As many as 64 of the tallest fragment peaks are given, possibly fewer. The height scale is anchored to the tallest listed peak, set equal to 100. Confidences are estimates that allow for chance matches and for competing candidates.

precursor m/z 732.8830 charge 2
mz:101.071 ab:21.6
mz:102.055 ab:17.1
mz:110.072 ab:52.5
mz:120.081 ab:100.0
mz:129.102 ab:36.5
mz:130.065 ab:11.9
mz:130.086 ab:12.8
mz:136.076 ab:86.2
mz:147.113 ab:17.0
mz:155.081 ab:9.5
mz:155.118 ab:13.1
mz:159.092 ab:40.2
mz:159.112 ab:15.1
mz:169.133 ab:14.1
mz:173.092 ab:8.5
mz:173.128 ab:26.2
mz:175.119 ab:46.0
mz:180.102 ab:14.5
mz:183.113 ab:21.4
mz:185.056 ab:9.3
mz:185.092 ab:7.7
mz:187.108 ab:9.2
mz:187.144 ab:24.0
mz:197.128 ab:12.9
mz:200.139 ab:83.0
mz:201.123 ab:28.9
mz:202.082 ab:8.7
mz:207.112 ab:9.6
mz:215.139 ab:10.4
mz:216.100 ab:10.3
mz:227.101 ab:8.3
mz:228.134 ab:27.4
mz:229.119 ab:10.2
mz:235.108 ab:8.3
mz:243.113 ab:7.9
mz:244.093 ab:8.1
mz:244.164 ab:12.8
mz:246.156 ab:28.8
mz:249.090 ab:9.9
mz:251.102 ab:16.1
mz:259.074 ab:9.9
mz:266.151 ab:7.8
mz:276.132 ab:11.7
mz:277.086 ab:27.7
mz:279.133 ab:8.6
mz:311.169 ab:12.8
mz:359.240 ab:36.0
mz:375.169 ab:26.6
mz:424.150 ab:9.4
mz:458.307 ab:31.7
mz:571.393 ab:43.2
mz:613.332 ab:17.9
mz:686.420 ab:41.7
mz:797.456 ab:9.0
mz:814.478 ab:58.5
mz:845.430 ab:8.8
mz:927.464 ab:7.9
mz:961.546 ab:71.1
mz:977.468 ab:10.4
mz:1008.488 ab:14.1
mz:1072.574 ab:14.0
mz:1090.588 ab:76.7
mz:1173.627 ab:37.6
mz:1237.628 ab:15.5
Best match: NLM(ox)EFQDIVIAR
Confidence: 99%
Other possibilities: none in contention
Modified residues: oxidation on M3; Mass error: +4.9 ppm; Share of listed intensity explained: 61%; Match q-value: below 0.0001; Protein: ADP-ribosylarginine hydrolase CG2909 (CG2909, Q9W2W5); Taxon: Drosophila melanogaster; Neutral mass: 1463.751 Da; Order not shown by the fragments: N1-L2
Ions assigned:
ion	m/z
y1	175.119
y2	246.156
y3	359.240
y4	458.307
y5	571.393
y6	686.420
y7	814.478
y8	961.546
y9	1090.588
y10	1237.628
b2	228.134
b3	375.169
y7-NH3	797.456
y9-H2O	1072.574
y10-CH4SO	1173.627
b3-CH4SO	311.169
a2	200.139
internal-DI-CO	201.123
internal-QD-CO	216.100
internal-DI	229.119
internal-QD	244.093
internal-M(ox)E-CO	249.090
internal-M(ox)E-H2O	259.074
internal-FQ	276.132
internal-M(ox)E	277.086
internal-M(ox)EF	424.150
Imm-Q	101.071
Imm-E	102.055
Imm-F	120.081

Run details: Species sampled: Drosophila melanogaster. The proteins underwent trypsin digestion. Spectra were acquired by HCD fragmentation; the instrument was Q Exactive.